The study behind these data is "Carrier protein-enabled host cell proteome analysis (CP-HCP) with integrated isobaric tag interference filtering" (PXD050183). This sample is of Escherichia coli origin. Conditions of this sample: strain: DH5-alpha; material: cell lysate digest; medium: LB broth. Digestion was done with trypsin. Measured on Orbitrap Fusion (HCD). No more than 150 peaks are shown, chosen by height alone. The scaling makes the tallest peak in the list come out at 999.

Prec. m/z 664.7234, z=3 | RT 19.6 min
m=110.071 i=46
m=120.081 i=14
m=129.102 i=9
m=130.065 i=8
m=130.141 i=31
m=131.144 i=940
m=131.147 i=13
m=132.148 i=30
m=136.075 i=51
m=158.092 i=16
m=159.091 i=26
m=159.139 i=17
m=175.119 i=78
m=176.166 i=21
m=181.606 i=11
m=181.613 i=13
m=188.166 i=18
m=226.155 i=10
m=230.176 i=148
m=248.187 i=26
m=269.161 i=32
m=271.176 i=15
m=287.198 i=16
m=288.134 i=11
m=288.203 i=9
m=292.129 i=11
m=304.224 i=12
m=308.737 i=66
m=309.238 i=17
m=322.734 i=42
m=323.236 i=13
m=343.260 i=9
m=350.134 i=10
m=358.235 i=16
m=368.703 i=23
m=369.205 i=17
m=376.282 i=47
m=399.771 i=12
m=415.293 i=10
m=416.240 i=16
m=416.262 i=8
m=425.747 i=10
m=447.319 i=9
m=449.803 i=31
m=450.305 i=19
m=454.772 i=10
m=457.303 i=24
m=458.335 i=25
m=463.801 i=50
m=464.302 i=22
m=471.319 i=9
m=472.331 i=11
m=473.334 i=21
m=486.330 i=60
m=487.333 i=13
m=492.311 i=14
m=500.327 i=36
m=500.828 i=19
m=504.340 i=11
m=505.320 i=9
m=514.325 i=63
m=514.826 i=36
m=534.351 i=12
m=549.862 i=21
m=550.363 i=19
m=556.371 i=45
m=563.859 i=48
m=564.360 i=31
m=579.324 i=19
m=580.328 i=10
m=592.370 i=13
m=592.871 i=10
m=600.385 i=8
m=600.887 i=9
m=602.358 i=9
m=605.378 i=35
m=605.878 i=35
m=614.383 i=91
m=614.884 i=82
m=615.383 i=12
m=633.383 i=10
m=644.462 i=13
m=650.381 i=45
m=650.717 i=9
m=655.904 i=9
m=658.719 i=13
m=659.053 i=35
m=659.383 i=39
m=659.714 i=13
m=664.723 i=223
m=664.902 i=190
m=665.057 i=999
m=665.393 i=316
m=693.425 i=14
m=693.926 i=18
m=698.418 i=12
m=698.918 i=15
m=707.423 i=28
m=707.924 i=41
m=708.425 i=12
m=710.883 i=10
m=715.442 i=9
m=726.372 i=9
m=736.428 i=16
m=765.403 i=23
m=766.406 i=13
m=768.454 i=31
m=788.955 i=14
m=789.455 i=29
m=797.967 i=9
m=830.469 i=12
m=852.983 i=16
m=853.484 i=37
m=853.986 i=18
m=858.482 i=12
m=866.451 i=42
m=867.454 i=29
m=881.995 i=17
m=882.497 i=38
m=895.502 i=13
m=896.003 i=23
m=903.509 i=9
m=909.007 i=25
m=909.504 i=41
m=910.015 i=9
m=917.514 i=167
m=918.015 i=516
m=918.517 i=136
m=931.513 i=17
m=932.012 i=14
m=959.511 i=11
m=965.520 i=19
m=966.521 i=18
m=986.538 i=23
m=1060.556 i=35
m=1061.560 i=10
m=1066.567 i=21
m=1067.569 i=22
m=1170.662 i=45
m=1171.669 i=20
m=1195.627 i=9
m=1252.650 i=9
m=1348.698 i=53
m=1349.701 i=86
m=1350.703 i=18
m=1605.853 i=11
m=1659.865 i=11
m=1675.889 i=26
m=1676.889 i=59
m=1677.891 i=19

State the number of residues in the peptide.
The peptide is 13 residues long.

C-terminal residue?
Arginine, R.

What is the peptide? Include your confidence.
(tmt)-GK(tmt)PGQTVTWYQLR
Match confidence: firm, 99%

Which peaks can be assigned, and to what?
reporter = 130.141, reporter = 131.144, reporter = 131.147, reporter M+1 = 132.148, Y immonium = 136.075, y1-NH3 = 158.092, W immonium = 159.091, y1 = 175.119, y2-NH3 = 271.176, b1 = 287.198, b2^2+ = 322.734, b2^2+ M+1 = 323.236, b4^2+ = 399.771, y3 = 416.262, b5^2+ = 463.801, b5^2+ M+1 = 464.302, b6-H2O^2+ = 505.320, b6^2+ = 514.325, b6^2+ M+1 = 514.826, b7^2+ = 563.859, b7^2+ M+1 = 564.360, y4 = 579.324, y4 M+1 = 580.328, b8-H2O^2+ = 605.378, b8-H2O^2+ M+1 = 605.878, b8^2+ = 614.383, b8^2+ M+1 = 614.884, b8^2+ M+2 = 615.383, b2 = 644.462, precursor-H2O^3+ = 658.719, precursor-NH3^3+ = 659.053, precursor-NH3^3+ M+1 = 659.383, precursor-NH3^3+ M+2 = 659.714, precursor^3+ = 664.723, b9-H2O^2+ = 698.418, b9-NH3^2+ = 698.918, b9^2+ = 707.423, b9^2+ M+1 = 707.924, b9^2+ M+2 = 708.425, y5 = 765.403, y5 M+1 = 766.406, b10^2+ = 788.955, b11^2+ = 852.983, y12^2+ = 853.484, y12^2+ M+1 = 853.986, y6 = 866.451, y6 M+1 = 867.454, b12^2+ = 909.504, y7 = 965.520, y7 M+1 = 966.521, y8 = 1066.567, y8 M+1 = 1067.569, y11 = 1348.698, y11 M+1 = 1349.701, y11 M+2 = 1350.703
Likely interfering peptide: (tmt)-QLMLDETQTAEQK(tmt) (3+), giving b2 = 471.319, y2 = 504.340, b3 = 602.358, y3 = 633.383, b4 = 715.442, b5 = 830.469, b6 = 959.511, b7 = 1060.556